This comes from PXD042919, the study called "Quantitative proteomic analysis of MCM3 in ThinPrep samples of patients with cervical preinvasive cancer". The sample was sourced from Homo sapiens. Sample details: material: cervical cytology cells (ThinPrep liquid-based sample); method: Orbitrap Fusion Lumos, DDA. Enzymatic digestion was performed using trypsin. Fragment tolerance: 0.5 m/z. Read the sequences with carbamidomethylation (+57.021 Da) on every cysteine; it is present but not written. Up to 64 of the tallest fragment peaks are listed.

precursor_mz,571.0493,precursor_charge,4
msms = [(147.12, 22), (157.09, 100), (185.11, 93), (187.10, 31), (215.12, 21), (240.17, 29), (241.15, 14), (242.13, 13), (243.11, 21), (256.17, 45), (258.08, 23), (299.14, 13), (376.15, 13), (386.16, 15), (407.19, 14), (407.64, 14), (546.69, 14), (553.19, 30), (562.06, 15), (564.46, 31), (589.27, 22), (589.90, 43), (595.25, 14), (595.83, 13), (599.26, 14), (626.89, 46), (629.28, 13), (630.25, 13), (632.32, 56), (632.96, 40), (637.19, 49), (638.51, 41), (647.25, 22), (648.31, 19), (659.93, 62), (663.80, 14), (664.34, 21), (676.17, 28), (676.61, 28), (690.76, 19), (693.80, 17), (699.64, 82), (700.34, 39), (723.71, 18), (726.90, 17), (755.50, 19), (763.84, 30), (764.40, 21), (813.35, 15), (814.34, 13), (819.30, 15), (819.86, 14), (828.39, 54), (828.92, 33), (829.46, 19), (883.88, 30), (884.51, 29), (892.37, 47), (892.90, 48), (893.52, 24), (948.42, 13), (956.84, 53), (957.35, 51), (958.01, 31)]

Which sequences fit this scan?
LAALEQEEAEAREKVTHTQK - 99%

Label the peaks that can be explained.
y(1) 147.12; a(2) 157.09; b(2) 185.11; b(3) 256.17; y(2)-NH3 258.08; y(3) 376.15; y(10)++ 599.26; y(16)+++ 638.51; y(17)+++ 676.17; y(12)++ 699.64; y(19)+++ 723.71; y(13)++ 763.84; y(14)++ 828.39; b(8) 884.51; y(15)++ 892.90; y(16)++ 956.84

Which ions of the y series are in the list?
y1, y3, y10, y12, y13, y14, y15, y16, y17 and y19.

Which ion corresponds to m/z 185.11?
That's b(2) at m/z 185.11, in other words the first 2 residues (LA), charge 1+.